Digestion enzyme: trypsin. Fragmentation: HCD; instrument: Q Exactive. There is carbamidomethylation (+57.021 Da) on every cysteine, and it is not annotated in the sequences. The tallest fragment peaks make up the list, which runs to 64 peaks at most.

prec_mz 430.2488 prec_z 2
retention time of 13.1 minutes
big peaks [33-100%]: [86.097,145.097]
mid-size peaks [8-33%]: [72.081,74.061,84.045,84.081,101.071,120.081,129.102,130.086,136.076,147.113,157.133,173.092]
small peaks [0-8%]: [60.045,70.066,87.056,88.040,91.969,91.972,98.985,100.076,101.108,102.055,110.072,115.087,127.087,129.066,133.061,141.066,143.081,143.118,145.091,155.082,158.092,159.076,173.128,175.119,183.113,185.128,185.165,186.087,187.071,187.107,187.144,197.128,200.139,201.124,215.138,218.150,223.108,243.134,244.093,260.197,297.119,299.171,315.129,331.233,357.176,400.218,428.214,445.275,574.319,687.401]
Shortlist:
- TAIENALK: 0.99
Molecular formula: C37H66N10O13
Share of listed intensity explained: 71%
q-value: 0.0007
Precursor neutral mass: 858.483 Da
Assigned peaks:
74.061 → a1
84.045 → immonium E-H2O
84.081 → immonium K-NH3
86.097 → immonium L/I
87.056 → immonium N
101.108 → immonium K
102.055 → immonium E
129.102 → y1-H2O
130.086 → y1-NH3
145.097 → a2
147.113 → y1
155.082 → b2-H2O
157.133 → internal-AI-CO
158.092 → internal-NA-CO
173.092 → b2
185.128 → internal-AI
186.087 → internal-NA
215.138 → internal-IE-CO
243.134 → internal-IE
244.093 → internal-EN
260.197 → y2
297.119 → internal-ENA-H2O
299.171 → internal-NAL
315.129 → internal-ENA
331.233 → y3
357.176 → internal-IEN
428.214 → internal-AIEN
445.275 → y4
574.319 → y5
687.401 → y6